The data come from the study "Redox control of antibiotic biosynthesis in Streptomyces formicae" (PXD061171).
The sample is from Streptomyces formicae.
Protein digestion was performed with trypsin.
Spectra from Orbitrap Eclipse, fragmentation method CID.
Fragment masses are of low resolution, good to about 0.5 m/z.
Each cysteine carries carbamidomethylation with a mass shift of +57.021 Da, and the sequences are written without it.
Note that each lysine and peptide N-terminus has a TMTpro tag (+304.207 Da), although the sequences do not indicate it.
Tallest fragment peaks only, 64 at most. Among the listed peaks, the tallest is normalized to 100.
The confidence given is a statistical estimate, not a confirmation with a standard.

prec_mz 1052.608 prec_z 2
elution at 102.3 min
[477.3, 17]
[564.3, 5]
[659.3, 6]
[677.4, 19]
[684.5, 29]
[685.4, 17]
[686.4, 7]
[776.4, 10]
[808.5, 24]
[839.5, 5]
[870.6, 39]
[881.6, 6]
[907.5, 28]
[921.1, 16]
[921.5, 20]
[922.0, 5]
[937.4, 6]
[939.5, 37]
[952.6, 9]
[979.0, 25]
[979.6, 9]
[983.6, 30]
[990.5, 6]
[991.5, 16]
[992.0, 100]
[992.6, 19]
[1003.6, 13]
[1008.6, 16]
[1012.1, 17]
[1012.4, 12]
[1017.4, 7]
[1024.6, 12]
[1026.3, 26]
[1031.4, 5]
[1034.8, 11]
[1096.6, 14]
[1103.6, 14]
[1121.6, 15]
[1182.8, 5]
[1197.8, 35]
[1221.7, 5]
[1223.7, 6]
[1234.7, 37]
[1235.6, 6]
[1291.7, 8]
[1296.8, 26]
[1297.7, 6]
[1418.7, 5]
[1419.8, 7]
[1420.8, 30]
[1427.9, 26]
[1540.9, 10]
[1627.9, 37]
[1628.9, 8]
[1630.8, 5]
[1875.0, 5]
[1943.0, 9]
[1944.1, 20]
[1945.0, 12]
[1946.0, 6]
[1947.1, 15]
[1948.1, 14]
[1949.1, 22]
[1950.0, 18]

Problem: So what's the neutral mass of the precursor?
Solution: 2103.201 Da. Working: subtract the proton mass 1.00728 from the m/z, then multiply by 2.

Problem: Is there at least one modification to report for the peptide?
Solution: No, nothing to report.

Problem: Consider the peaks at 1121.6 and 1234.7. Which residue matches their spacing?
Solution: The two peaks differ by 113.1; this matches leucine or isoleucine (L/I), residue mass 113.1.

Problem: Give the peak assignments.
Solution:
- 684.5: y(6)
- 870.6: y(8)
- 983.6: y(9)
- 1096.6: y(10)
- 1197.8: y(11)
- 1296.8: y(12)
- 1427.9: y(13)
- 1540.9: y(14)
- 1627.9: y(15)
- 477.3: b(2)
- 564.3: b(3)
- 677.4: b(4)
- 808.5: b(5)
- 907.5: b(6)
- 1008.6: b(7)
- 1121.6: b(8)
- 1234.7: b(9)
- 1291.7: b(10)
- 1420.8: b(11)
- 1630.8: b(13)
- 659.3: b(4)-18
- 990.5: b(7)-18
- 1103.6: b(8)-18
- 685.4: y(6) isotope
- 1235.6: b(9) isotope
- 1297.7: y(12) isotope
- 1628.9: y(15) isotope

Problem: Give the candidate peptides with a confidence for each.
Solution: GDSLMVTLLGEPIVVTR
P(correct): 0.99

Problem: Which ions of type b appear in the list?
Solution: b2, b3, b4, b5, b6, b7, b8, b9, b10, b11 and b13.